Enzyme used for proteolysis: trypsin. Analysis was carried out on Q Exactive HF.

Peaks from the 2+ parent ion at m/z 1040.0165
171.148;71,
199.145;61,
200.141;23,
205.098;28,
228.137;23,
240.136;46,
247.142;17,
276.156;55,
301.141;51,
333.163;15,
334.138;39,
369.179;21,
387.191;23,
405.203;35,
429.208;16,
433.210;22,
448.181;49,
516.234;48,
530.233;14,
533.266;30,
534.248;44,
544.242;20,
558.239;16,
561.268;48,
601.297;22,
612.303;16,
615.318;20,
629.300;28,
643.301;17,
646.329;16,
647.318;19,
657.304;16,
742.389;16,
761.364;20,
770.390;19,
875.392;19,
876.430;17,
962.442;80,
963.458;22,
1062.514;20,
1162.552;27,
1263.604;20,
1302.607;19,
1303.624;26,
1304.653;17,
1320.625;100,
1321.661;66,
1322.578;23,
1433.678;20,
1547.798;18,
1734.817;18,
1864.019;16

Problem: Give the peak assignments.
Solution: 276.16 y_2, 405.20 y_3, 534.25 y_4, 647.32 y_5, 761.36 y_6, 962.44 y_8, 1162.55 y_10, 1263.60 y_11, 1320.63 y_12, 199.15 b_2, 646.33 b_6, 387.19 y_3-H2O, 516.23 y_4-H2O, 1302.61 y_12-H2O, 1303.62 y_12-NH3, 629.30 b_6-NH3, 742.39 b_7-NH3, 171.15 a_2, 205.10 internal-FG, 247.14 internal-VF, 334.14 internal-FGE, 429.21 internal-SNNI, 433.21 internal-VFGE, 448.18 internal-FGEN

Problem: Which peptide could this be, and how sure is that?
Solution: VVFGENIGTTVSNNIEEKE (0.99)

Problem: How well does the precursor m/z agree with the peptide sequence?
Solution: Theoretical m/z = 1040.0157, thus error = +0.8 ppm.